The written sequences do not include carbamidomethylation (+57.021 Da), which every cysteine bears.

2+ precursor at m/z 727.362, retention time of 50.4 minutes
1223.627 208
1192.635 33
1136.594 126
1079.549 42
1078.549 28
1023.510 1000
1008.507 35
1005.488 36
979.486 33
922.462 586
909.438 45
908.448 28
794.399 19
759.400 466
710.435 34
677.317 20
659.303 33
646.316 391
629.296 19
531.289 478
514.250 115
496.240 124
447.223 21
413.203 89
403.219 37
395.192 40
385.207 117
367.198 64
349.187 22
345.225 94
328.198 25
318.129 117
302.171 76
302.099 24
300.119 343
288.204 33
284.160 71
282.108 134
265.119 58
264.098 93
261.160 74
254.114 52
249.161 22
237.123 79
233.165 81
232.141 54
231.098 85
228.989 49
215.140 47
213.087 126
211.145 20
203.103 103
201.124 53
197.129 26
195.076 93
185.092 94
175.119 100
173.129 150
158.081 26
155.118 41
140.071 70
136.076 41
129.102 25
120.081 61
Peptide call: ETSITYIDGELGR
Match probability: 99%
Alternatives: none close
Mods: none | Elemental formula: C62H100N16O24 | Explained intensity: 75% | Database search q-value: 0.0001 | Observed mass: 1452.709 Da | Residues whose order the peaks leave open: E1-T2, G9-E10
Peak annotations:
136.08	immonium Y
173.13	int(SI-CO)
175.12	y1
197.13	int(IT-H2O)
201.12	int(SI)
203.10	a2
213.09	b2-H2O
215.14	int(IT)
231.10	b2
232.14	y2
237.12	int(TY-CO)
265.12	int(TY)
284.16	int(TSI-H2O)
300.12	b3-H2O
302.10	int(DGE)
302.17	int(TSI)
318.13	b3
328.20	y3-NH3
345.23	y3
403.22	int(TSIT)
413.20	b4-H2O
514.25	b5-H2O
531.29	y5
646.32	y6
677.32	b6-H2O
759.40	y7
922.46	y8
1023.51	y9
1136.59	y10
1223.63	y11

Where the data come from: Sample details: organism: Metallosphaera javensis; material: whole cells; treatment: none (host monoculture). Protease used: trypsin. Fragmentation was carried out by HCD, with Orbitrap Exploris 480 as the instrument.